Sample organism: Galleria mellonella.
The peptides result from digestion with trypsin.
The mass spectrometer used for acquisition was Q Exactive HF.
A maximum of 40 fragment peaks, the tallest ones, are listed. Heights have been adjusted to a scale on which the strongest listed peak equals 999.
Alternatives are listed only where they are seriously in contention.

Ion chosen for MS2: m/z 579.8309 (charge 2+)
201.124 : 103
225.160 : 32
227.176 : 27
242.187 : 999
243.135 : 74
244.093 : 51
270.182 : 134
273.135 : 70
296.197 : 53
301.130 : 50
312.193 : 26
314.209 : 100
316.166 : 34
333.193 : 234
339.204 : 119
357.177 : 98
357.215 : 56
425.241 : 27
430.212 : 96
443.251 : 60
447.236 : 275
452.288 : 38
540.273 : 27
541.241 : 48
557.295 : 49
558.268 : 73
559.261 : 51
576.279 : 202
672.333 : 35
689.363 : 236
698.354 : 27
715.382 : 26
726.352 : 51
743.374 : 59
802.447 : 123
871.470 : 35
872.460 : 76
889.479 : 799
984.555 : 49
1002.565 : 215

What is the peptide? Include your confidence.
[Carbamidomethyl]-VLSLLENWK (0.85); else none of these (0.15)

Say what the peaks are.
333.193: y2+, 447.236: y3+, 576.279: y4+, 689.363: y5+, 802.447: y6+, 889.479: y7+, 1002.565: y8+, 270.182: b2+, 357.215: b3+, 316.166: y2-NH3+, 430.212: y3-NH3+, 558.268: y4-H2O+, 672.333: y5-NH3+, 871.470: y7-H2O+, 872.460: y7-NH3+, 984.555: y8-H2O+, 339.204: b3-H2O+, 452.288: b4-H2O+, 242.187: a2+, 201.124: int. LS, 227.176: int. LL, 243.135: int. LE, 244.093: int. EN, 273.135: int. NW-CO, 296.197: int. LSL-H2O, 301.130: int. NW, 314.209: int. LSL, 357.177: int. LEN, 443.251: int. SLLE

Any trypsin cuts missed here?
There are none.

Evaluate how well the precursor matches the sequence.
We calculate m/z 579.8295, so the error is +2.4 ppm.

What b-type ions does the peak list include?
b2 and b3.